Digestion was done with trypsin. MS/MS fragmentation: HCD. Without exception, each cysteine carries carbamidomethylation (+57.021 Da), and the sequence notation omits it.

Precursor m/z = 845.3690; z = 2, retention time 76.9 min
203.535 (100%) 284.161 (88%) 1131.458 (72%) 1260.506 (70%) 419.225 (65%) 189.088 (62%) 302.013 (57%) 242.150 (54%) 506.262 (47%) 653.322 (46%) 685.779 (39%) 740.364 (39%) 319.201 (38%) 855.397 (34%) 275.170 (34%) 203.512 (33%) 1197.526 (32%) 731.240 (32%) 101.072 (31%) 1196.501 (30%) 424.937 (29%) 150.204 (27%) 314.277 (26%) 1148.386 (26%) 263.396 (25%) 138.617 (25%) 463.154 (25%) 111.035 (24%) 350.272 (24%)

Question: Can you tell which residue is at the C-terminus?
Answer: Lysine (K)

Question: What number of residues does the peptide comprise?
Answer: The peptide has 15 residues.

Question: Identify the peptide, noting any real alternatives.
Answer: TSLQEEM(+15.99)DSFSGSQK 99%

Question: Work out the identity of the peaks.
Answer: 101.072 = Imm-Q, 189.088 = b2, 242.150 = internal LQ, 275.170 = y2, 284.161 = b3-H2O, 419.225 = y4, 506.262 = y5, 653.322 = y6, 685.779 = y12-H2O^2, 740.364 = y7, 855.397 = y8, 1131.458 = y10, 1196.501 = y11-CH4SO, 1260.506 = y11

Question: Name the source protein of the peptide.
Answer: Titin (TTN, Q8WZ42), residues 4184 to 4198.

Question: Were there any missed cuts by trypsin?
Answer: It has none.

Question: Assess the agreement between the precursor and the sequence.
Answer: Against the calculated m/z of 845.3672, the error is +2.1 ppm.

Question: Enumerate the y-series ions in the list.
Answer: y2, y4, y5, y6, y7, y8, y10 and y11.